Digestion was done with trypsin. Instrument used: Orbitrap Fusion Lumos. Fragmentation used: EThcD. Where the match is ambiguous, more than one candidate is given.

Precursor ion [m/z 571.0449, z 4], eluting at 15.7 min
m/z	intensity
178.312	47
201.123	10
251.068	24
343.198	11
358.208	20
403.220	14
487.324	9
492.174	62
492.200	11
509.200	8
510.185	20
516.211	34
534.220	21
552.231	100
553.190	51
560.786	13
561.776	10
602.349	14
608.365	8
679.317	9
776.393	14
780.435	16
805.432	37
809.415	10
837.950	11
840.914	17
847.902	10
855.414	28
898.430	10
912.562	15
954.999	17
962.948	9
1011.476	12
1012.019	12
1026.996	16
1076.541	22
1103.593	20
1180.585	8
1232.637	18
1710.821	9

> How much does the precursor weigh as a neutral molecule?
Taking the proton mass 1.00728 off the m/z and then multiplying by 4 gives 2280.150 Da.

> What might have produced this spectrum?
LVKEDEVVSSEKAKDSFNEK
Probability correct: 99%

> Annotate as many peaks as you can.
487.324: c4
602.349: c5
776.393: z14^2
780.435: c14^2
837.950: c15^2
840.914: z15^2
898.430: z16^2
954.999: c17^2
962.948: z17^2
1012.019: c18^2
1026.996: z18^2
1076.541: c19^2
1103.593: c10
1180.585: z10+1
1232.637: c11

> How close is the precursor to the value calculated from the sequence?
The expected m/z is 571.0444, making the error +0.9 ppm.

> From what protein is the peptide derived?
Reticulon-4 (RTN4, Q9NQC3), residues 353 to 372.

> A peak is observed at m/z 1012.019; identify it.
m/z 1012.019 corresponds to c18^2, i.e. the first 18 residues (LVKEDEVVSSEKAKDSFN), charge 2+.

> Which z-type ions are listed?
z14, z15, z16, z17 and z18.